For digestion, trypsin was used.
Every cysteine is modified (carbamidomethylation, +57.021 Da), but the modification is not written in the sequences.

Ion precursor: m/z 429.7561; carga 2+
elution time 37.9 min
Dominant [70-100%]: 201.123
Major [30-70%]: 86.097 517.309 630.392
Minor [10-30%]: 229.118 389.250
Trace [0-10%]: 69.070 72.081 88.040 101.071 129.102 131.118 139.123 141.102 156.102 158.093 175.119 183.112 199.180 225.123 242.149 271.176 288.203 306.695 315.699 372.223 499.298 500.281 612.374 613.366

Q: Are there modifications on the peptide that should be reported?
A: Negative.

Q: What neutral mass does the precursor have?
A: With 1.00728 as the proton mass, (m/z − 1.00728) × 2 = 857.498 Da.

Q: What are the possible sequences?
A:
- DIIQTIR	probable

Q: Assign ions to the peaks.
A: 86.097 = immonium L/I; 88.040 = a1; 101.071 = immonium Q; 158.093 = y1-NH3; 175.119 = y1; 201.123 = a2; 229.118 = b2; 242.149 = int(IQ); 271.176 = y2-NH3; 288.203 = y2; 306.695 = y5-H2O^2+; 315.699 = y5^2+; 372.223 = y3-NH3; 389.250 = y3; 499.298 = y4-H2O; 500.281 = y4-NH3; 517.309 = y4; 613.366 = y5-NH3; 630.392 = y5

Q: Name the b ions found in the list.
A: b2.

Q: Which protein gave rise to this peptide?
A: Pre-mRNA-processing factor 39 (SMACR_04574, A0A8S9A5R6), residues 484 to 490; it is shared, with other genes numbering 1.

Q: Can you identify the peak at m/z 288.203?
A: m/z 288.203 is identified as y2, representing the last 2 residues (IR), charge 1+.